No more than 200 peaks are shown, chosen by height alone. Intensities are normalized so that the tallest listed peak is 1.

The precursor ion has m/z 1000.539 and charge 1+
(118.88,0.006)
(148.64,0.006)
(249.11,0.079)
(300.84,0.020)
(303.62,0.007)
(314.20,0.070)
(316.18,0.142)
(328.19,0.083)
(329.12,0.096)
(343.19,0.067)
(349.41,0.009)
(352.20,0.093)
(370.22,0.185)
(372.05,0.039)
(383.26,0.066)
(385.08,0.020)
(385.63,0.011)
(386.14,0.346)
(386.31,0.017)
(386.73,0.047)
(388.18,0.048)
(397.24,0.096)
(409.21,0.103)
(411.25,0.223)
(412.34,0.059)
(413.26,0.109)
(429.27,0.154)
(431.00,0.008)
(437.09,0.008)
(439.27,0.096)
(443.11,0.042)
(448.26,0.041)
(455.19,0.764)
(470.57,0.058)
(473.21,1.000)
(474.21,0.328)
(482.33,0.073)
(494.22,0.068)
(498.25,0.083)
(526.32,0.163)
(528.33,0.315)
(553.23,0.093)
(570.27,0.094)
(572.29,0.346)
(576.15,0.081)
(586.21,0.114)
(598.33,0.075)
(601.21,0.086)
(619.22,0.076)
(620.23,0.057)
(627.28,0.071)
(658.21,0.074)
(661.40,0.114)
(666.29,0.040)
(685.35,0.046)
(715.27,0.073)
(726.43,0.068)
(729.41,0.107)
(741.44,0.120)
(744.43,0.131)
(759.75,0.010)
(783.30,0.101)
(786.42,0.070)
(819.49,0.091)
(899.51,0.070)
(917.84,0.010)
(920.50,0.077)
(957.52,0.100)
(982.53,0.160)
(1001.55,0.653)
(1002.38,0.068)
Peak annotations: int. TIV 314.20, b3 316.18, b4-H2O 411.25, b4 429.27, y4 473.21, y4 M+1 474.21, b5 528.33, y5 572.29, y6 685.35, b7-H2O 744.43, y7 786.42, b8 819.49, y8 899.51, precursor-H2O 982.53
Putative IDs: {"TLTIVPHGY": "99%"}
Mods: none; Molecular formula: C47H73N11O13; Calculated monoisotopic mass: 999.5389 Da; Backbone bonds with an ion: 6 of 8; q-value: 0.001; Protein match: Intermembrane lipid transfer protein VPS13C (VPS13C, Q709C8); Location: 2489-2497; Observed mass: 999.532 Da

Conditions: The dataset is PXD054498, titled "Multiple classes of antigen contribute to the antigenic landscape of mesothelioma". The specimen is from Homo sapiens. The sample: material: pleural effusion cells; clinical group: epithelioid malignant pleural mesothelioma; extract: HLA class I peptides (W6/32 immunoprecipitation). The peptides were measured without protease digestion. MS/MS acquired on Bruker Daltonics timsTOF series.